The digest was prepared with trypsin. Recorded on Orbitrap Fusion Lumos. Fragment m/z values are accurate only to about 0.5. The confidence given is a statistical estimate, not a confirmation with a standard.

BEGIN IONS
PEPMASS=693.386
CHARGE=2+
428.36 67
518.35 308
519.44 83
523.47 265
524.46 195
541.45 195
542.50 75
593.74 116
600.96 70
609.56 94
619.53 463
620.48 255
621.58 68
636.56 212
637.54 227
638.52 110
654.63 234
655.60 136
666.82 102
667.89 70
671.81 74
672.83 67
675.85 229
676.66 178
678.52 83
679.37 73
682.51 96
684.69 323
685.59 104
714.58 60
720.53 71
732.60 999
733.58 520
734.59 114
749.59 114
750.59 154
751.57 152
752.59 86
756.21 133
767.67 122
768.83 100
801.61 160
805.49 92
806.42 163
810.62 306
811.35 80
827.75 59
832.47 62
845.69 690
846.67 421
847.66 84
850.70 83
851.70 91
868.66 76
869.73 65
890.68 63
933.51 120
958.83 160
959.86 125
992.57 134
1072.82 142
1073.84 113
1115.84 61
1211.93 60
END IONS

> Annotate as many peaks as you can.
b4 at 428.36 | y4 at 518.35 | y4 M+1 at 519.44 | b5-18 at 523.47 | b5 at 541.45 | b5 M+1 at 542.50 | y10(2+) at 593.74 | y5 at 619.53 | b6-18 at 636.56 | b6-17 at 637.54 | b6-17 M+1 at 638.52 | b6 at 654.63 | prec-18(2+) at 684.69 | y6-18 at 714.58 | y6 at 732.60 | y6 M+1 at 733.58 | b7-18 at 749.59 | b7-17 at 750.59 | b7 at 767.67 | y7-18 at 827.75 | y7 at 845.69 | y7 M+1 at 846.67 | b8-18 at 850.70 | b8-17 at 851.70 | b8 at 868.66 | y8 at 958.83 | y8 M+1 at 959.86 | y9 at 1072.82 | y9 M+1 at 1073.84 | b11 at 1211.93

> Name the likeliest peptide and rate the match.
EALNLILTDEVR, secure, 99%

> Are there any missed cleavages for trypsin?
Count: 0.

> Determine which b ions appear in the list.
b4, b5, b6, b7, b8 and b11.

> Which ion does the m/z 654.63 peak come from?
The ion b6 gives the peak at m/z 654.63; it corresponds to the first 6 residues (EALNLI), charge 1+.